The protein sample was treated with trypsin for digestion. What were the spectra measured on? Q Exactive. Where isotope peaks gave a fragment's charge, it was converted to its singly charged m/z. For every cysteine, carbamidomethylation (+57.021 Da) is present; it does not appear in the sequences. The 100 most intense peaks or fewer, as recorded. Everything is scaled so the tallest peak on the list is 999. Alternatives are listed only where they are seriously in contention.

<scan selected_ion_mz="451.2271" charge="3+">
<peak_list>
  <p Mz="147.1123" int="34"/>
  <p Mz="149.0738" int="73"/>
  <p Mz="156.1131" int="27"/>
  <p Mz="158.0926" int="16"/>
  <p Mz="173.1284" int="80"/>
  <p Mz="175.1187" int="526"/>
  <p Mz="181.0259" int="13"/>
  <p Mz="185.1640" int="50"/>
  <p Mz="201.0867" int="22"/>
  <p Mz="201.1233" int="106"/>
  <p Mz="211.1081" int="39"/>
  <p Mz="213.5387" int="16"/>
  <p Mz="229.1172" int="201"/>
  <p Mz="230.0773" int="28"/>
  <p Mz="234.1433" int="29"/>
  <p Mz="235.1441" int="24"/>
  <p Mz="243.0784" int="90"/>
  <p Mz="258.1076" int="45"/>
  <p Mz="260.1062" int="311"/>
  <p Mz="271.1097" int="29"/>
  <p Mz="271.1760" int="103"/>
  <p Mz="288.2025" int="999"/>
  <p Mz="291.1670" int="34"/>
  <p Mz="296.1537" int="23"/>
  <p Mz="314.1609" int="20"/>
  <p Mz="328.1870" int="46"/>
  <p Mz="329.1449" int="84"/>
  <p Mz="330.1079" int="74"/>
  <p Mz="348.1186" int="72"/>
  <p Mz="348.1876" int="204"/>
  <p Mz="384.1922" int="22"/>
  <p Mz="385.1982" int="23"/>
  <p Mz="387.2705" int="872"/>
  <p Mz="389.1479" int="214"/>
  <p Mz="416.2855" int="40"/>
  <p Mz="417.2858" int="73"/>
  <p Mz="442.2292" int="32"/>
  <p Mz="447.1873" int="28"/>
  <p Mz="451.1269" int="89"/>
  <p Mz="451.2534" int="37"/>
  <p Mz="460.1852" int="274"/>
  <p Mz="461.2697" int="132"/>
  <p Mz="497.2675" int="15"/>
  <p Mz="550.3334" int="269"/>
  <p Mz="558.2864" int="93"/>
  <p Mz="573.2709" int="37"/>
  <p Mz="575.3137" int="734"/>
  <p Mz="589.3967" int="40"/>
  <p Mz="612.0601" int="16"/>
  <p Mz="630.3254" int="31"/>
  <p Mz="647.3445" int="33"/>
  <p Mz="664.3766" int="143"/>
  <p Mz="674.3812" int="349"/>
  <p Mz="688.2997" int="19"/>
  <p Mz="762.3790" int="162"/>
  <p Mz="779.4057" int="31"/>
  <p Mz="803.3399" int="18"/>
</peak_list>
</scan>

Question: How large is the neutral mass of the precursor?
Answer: The neutral mass is 1350.659 Da, from (m/z − 1.00728) × 3.

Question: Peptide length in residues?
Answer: The peptide has 11 residues.

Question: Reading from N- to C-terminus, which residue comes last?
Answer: R (arginine).

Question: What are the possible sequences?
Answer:
#1 MQEALDNYVIR | 99%

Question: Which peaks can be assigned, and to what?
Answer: 175.1187 is y1; 288.2025 is y2; 387.2705 is y3; 550.3334 is y4; 664.3766 is y5; 779.4057 is y6; 260.1062 is b2; 389.1479 is b3; 460.1852 is b4; 573.2709 is b5; 688.2997 is b6; 158.0926 is y1-NH3; 271.1760 is y2-NH3; 647.3445 is y5-NH3; 762.3790 is y6-NH3; 243.0784 is b2-NH3; 201.0867 is int. EA; 201.1233 is int. LD-CO; 229.1172 is int. LD; 230.0773 is int. DN; 258.1076 is int. QE; 329.1449 is int. QEA; 442.2292 is int. QEAL

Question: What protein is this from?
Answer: Propionyl-CoA carboxylase alpha chain, mitochondrial (pcca-1, Q19842), residues 452 to 462.

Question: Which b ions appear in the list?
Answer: b2, b3, b4, b5 and b6.